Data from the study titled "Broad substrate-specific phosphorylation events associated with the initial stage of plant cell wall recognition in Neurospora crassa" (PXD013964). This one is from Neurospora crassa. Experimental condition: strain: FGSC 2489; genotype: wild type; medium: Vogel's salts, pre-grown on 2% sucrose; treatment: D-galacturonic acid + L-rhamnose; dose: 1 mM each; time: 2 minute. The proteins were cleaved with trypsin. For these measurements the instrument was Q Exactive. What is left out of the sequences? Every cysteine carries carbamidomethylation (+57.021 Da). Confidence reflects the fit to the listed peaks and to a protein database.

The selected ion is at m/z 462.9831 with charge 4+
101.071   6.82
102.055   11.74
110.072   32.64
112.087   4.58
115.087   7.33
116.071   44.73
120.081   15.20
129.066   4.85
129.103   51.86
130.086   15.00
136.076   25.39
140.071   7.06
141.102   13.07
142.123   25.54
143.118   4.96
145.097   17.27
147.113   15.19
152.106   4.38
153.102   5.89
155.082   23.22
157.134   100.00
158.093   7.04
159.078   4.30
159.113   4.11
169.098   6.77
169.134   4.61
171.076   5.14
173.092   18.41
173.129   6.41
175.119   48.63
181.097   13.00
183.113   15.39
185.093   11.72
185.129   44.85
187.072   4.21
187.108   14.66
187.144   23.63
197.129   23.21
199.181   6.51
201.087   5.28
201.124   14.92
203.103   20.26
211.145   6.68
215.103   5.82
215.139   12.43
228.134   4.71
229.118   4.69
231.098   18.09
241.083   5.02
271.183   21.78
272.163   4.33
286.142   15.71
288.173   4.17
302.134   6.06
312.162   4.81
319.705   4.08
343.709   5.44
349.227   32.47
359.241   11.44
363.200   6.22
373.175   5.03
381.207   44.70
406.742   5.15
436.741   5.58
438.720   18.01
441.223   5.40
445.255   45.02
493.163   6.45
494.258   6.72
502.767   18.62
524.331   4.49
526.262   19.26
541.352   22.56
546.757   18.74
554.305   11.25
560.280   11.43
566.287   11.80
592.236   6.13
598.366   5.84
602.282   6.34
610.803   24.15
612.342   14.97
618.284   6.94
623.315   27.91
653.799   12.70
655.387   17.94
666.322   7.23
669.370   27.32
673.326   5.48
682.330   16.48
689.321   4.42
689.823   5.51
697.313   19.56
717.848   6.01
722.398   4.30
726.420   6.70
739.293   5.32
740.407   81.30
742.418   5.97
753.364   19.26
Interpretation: LTEAAE(me)TDDGERRPFK
Confidence in the match: 0.90
Also possible: none found
PTMs: methylation on E6 | Elemental formula: C78H125N23O29 | Monoisotopic mass: 1847.9014 Da | Intensity explained: 24% | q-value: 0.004 | Protein match: Large ribosomal subunit protein uL18 (rpl-5, O59953) | Residues: 131-146 | Neutral mass: 1847.903 Da
Identified fragments:
immonium E 102.06
immonium R-NH3 112.09
immonium F 120.08
y1-H2O 129.10
y1-NH3 130.09
y1 147.11
y4 3+ 183.11
a2 187.14
b2-H2O 197.13
b2 215.14
y5-NH3 2+ 343.71
y7-NH3 2+ 436.74
y7 2+ 445.26
y8-NH3 2+ 494.26
y8 2+ 502.77
y9 2+ 560.28
y10-NH3 2+ 602.28
y10 2+ 610.80
y11-H2O 2+ 673.33
y11 2+ 682.33
y12 2+ 717.85
y13 2+ 753.36